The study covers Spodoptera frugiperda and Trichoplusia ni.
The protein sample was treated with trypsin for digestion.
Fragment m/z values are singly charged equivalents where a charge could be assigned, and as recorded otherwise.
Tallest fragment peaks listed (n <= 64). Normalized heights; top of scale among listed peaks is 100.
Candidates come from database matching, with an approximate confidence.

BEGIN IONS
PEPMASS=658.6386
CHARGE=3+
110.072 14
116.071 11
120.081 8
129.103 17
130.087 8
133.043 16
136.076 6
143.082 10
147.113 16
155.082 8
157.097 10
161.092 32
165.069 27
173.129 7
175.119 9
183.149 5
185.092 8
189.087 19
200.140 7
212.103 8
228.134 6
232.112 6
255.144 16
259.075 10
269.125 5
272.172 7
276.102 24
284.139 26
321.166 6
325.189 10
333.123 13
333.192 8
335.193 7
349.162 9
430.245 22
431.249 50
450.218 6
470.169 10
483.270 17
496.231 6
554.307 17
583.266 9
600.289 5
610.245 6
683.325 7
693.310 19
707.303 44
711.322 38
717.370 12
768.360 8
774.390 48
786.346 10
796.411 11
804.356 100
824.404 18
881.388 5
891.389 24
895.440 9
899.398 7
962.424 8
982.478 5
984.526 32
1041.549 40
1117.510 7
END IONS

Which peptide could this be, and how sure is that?
TSPGGHFSQLASPPC[Carbamidomethyl]DTSK
Confidence: 99%

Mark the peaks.
804.356 (y7); 707.303 (y6); 161.092 (a2); 891.389 (y8); 189.087 (b2); 129.103 (y1-H2O); 147.113 (y1); 133.043 (imm C(cam)); 110.072 (imm H); 786.346 (y7-H2O); 470.169 (int. PPC[Carbamidomethyl]D); 349.162 (int. PGGH); 583.266 (int. PGGHFS); 962.424 (y9); 212.103 (int. PGG); 120.081 (imm F); 130.087 (y1-NH3); 335.193 (y3); 899.398 (b9); 496.231 (int. PGGHF); 610.245 (y5); 450.218 (y4); 269.125 (b6++); 881.388 (b9-H2O)

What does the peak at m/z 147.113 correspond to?
That's y1 at m/z 147.113, in other words the last residue (K), charge 1+.

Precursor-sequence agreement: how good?
The calculated value is m/z 658.6389, and the resulting error is -0.5 ppm.